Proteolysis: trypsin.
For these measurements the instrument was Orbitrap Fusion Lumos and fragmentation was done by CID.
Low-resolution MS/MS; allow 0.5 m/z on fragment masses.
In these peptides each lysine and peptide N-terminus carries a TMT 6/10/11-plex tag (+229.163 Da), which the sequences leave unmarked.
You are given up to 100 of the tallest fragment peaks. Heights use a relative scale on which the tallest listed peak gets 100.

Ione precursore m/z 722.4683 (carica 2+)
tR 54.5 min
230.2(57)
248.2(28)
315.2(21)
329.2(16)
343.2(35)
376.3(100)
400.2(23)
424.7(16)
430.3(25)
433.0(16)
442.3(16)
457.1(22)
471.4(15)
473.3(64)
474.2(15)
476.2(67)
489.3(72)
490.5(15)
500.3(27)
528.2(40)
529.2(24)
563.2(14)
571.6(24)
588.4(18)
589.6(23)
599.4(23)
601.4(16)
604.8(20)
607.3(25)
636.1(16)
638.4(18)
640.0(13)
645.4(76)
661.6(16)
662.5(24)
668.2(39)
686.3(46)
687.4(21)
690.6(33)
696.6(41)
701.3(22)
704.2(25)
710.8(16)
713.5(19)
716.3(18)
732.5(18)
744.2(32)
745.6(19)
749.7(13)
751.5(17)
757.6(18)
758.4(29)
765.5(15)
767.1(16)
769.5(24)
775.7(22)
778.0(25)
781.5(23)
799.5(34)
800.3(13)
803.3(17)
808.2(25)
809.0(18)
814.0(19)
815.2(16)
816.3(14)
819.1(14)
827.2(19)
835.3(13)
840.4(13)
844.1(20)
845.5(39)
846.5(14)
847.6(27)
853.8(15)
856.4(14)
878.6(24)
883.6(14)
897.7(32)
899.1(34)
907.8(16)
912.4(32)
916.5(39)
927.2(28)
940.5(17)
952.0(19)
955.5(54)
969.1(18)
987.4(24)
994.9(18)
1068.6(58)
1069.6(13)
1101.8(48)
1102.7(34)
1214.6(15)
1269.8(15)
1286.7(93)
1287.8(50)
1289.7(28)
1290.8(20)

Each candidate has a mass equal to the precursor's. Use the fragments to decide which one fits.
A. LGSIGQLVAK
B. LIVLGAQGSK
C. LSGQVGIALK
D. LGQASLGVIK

Best fit: D
Matched ions (b and y): 6 for A, 5 for B, 7 for C and 17 for D.

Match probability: 0.99
Annotated peaks: {"a1": 315.2, "b1": 343.2, "y1": 376.3, "b2": 400.2, "y2": 489.3, "y2 isotope": 490.5, "a3": 500.3, "b3": 528.2, "y3": 588.4, "b4": 599.4, "y4": 645.4, "b5": 686.3, "b5 isotope": 687.4, "p-H2O++": 713.5, "y5": 758.4, "b6-H2O": 781.5, "b6": 799.5, "b6 isotope": 800.3, "y6": 845.5, "y6 isotope": 846.5, "b7": 856.4, "y7": 916.5, "b8": 955.5, "b9": 1068.6, "b9 isotope": 1069.6, "y9": 1101.8, "y9 isotope": 1102.7}